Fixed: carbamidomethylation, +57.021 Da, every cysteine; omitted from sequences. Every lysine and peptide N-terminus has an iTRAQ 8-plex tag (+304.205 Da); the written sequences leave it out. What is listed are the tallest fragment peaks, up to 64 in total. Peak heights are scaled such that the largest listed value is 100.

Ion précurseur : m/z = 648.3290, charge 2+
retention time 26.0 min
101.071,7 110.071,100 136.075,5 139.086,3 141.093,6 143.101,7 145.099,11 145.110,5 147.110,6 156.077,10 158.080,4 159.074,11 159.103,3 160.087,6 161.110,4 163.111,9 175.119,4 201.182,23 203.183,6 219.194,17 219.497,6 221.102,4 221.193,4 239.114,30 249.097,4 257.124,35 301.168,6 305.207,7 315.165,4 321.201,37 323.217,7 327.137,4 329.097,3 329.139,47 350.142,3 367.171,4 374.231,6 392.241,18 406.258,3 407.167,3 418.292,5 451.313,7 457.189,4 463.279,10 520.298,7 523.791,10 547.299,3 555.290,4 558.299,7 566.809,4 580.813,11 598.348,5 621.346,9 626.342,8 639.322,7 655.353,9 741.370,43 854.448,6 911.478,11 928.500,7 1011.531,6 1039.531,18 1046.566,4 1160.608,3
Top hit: SAYDLGQHT
Chance of being right: 99%
Monoisotopic mass: 1294.6460 Da
Error: -2.0 ppm
Share of listed intensity explained: 46%
Cleavages seen: 7 of 8
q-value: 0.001
Protein: Putative glycine--tRNA ligase (C7M84_013897, A0A3R7Q420)
Neutral mass: 1294.643 Da
Peptide ends: one end was not made by the enzyme
Stretches of unproven order: H8-T9
Fragment ions: {"101.071": "Q immonium", "110.071": "H immonium", "136.075": "Y immonium", "239.114": "y(2)-18", "257.124": "y(2)", "367.171": "y(3)-18", "392.241": "b(1)", "463.279": "b(2)", "555.290": "y(5)", "598.348": "a(3)", "626.342": "b(3)", "639.322": "parent-18^2", "741.370": "b(4)", "854.448": "b(5)", "911.478": "b(6)", "1011.531": "a(7)", "1039.531": "b(7)"}

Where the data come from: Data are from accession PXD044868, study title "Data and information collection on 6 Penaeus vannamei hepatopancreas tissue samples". Sample from Penaeus vannamei. Peptides were generated by digestion with trypsin. Mass spectrometer: Q Exactive HF.